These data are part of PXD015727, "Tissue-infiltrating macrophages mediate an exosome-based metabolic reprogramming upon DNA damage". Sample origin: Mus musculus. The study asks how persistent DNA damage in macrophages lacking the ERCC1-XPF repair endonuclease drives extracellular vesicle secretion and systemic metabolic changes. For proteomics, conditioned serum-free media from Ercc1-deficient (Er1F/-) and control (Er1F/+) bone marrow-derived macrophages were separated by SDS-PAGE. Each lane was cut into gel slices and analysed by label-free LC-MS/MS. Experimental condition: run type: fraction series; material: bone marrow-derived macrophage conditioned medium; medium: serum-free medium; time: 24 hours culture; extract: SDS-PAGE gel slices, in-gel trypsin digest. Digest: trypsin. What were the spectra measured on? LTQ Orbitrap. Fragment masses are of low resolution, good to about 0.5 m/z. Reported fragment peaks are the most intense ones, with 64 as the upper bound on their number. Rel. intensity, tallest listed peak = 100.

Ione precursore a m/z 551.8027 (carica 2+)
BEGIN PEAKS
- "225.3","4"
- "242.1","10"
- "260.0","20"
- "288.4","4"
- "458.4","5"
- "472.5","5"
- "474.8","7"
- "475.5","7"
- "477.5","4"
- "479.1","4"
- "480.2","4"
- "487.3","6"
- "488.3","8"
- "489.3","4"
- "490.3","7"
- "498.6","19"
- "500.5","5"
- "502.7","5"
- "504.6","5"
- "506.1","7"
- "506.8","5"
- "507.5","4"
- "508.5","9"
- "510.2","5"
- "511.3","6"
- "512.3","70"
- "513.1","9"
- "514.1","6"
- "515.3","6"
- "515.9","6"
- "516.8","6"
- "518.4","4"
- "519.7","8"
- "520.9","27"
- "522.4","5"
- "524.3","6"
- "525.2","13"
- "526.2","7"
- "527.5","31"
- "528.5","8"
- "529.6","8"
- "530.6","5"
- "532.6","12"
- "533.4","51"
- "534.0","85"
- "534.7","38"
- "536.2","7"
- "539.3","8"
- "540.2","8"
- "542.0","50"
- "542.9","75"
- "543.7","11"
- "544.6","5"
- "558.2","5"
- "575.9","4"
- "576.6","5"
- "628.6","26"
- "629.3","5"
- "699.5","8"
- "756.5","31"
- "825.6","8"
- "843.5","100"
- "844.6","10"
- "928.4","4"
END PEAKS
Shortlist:
1. [Carbamidomethyl]-TTSGATPAAIR: toss-up, 60%
Observed mass: 1101.591 Da
Peaks accounted for: b2-H2O (242.1) | b2 (260.0) | y2 (288.4) | y5 (527.5) | y5 isotope (528.5) | precursor-H2O^2 (542.9) | precursor-NH3^2 (543.7) | y6 (628.6) | y7 (699.5) | y8 (756.5) | y9-H2O (825.6) | y9 (843.5) | y9 isotope (844.6) | b10 (928.4)